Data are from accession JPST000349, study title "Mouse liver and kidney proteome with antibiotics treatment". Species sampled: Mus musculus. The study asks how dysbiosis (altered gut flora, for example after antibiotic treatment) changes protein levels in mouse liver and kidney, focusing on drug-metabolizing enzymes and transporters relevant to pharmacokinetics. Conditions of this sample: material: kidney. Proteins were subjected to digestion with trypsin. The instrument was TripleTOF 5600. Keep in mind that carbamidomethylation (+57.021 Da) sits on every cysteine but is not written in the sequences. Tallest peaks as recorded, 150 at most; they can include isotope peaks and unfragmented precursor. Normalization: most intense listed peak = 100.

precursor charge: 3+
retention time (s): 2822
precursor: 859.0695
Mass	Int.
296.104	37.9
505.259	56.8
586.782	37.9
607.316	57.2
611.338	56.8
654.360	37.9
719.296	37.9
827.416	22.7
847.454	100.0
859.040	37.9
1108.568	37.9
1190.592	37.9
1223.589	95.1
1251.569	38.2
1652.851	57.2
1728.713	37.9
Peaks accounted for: 505.259 y(5) | 847.454 y(8) | 1108.568 y(10) | 1223.589 y(11) | 1728.713 b(14)
Putative peptide: ISFRPGNQECYDNFLQTGETAK
ID confidence: uncertain, 60%
Also possible: none found
Measured neutral mass: 2574.187 Da